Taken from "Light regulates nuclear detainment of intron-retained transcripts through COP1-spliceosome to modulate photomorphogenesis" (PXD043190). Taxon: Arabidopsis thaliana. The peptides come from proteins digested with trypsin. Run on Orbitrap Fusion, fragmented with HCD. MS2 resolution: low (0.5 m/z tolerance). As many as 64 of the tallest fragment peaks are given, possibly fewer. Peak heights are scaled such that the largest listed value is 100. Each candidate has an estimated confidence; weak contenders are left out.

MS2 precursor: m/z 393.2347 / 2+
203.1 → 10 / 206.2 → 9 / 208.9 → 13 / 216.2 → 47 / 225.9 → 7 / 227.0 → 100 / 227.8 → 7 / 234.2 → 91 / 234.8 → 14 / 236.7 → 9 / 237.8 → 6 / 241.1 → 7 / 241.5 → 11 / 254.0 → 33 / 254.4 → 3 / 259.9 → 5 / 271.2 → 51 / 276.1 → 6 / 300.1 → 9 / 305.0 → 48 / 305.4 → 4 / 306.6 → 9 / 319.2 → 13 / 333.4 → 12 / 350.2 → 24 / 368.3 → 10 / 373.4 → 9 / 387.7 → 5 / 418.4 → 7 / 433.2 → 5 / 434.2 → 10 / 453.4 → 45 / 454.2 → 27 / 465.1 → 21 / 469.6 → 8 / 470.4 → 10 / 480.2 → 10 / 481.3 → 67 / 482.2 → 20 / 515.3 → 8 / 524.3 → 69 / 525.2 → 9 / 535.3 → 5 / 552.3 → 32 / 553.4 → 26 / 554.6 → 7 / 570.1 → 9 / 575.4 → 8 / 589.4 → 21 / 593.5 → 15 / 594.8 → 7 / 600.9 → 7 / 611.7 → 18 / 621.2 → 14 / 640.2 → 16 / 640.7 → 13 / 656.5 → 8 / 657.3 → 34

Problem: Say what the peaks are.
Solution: 234.2 y2 +SK; 418.4 y4 +IA; 515.3 y5 +P; 271.2 b2 +RN; 368.3 b3 +P; 481.3 b4 +I; 552.3 b5 +A; 350.2 b3-H2O; 535.3 b5-NH3; 482.2 b4 M+1

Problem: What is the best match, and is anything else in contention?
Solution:
- RNPIASK, probability 0.85

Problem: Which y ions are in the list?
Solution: y2, y4 and y5.

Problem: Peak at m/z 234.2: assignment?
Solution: What appears at m/z 234.2 is y2, namely the last 2 residues (SK), charge 1+.